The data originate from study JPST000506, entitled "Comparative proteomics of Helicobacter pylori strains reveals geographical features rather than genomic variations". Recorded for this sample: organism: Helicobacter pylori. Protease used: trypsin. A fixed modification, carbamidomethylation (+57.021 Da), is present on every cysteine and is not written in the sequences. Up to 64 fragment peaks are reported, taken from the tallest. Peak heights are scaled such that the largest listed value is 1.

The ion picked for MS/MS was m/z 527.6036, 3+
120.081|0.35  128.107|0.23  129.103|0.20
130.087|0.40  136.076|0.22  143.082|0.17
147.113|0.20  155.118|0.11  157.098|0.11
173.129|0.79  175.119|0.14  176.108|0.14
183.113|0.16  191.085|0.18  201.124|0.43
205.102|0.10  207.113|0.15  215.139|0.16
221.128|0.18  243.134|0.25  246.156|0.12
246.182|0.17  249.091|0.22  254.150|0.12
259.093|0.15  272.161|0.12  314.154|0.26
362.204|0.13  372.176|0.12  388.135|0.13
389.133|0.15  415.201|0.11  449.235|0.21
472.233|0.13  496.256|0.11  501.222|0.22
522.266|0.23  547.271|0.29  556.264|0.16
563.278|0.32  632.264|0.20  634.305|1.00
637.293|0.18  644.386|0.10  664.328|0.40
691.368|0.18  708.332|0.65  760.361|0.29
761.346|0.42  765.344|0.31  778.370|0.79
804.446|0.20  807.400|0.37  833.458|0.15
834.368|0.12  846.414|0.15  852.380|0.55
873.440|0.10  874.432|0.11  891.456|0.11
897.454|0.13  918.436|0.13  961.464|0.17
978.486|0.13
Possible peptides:
  VTMSLASINTNSNTK [high, 99%]
PTMs: none; Elemental formula: C64H113N19O25S; Mass error: +0.9 ppm
Interpreted peaks:
778.370,y7
173.129,a2
201.124,b2
761.346,y7-NH3
664.328,y6
130.087,y1-NH3
563.278,y5
760.361,y7-H2O
314.154,b3-H2O
449.235,y4
129.103,y1-H2O
147.113,y1
961.464,y9-NH3
183.113,b2-H2O
978.486,y9
362.204,y3
272.161,internal-SLA
254.150,internal-SLA-H2O
891.456,y8
874.432,y8-NH3
873.440,y8-H2O
Probable second peptide in the scan: LEEEMVSMSGDEVK, 3+, precursor 528.24. Ions: b2 243.134, y2 246.182, b3 372.176, b4 501.222, y5 547.271, b5 632.264, y6 634.305, y7 765.344, y8 852.380